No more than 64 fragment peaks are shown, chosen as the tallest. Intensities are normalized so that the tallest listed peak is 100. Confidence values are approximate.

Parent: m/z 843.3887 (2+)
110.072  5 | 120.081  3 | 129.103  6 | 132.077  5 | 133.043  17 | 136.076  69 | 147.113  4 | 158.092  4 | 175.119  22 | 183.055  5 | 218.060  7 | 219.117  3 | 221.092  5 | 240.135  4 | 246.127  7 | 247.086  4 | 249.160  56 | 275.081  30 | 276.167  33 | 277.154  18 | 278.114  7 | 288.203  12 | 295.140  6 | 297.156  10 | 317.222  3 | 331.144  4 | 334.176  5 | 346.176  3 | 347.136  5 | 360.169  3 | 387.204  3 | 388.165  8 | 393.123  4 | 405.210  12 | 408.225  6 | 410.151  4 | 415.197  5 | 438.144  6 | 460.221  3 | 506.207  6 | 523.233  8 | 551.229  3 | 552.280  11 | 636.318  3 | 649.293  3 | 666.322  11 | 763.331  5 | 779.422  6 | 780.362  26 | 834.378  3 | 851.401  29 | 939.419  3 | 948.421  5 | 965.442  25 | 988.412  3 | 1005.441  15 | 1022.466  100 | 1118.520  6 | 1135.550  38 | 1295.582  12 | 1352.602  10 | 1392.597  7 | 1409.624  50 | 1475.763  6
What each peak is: 175.119: y1 +R | 276.167: y2 +T | 405.210: y3 +E | 552.280: y4 +F | 666.322: y5 +N | 780.362: y6 +N | 851.401: y7 +A | 965.442: y8 +N | 1022.466: y9 +G | 1135.550: y10 +L | 1295.582: y11 +C[+57.0215] | 1352.602: y12 +G | 1409.624: y13 +G | 277.154: b2 +LY | 334.176: b3 +G | 551.229: b5 +GC[+57.0215] | 158.092: y1-NH3 | 649.293: y5-NH3 | 763.331: y6-NH3 | 948.421: y8-NH3 | 1005.441: y9-NH3 | 1118.520: y10-NH3 | 1392.597: b13-H2O | 249.160: a2 | 523.233: a5 | 834.378: precursor-H2O++ | 218.060: internal-GC[+57.0215] | 221.092: internal-YG | 275.081: internal-GGC[+57.0215] | 278.114: internal-YGG | 331.144: internal-GC[+57.0215]L | 388.165: internal-GGC[+57.0215]L | 438.144: internal-YGGC[+57.0215] | 120.081: F immonium | 133.043: C(cam) immonium | 136.076: Y immonium
Peptide: LYGGC[+57.0215]LGNANNFETR, 99%
Modified residues: carbamidomethylation on C5 | Formula: C71H108N22O24S | Cleavages seen: 13 of 14 | Neutral mass: 1684.763 Da | Cleavage: one end was not made by the enzyme

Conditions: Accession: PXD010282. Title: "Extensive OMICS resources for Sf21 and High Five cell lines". The study covers Spodoptera frugiperda and Trichoplusia ni. Proteolytic enzyme: trypsin. These are deconvoluted peaks, so an ion of higher charge, the precursor included, can appear at its 1+ m/z.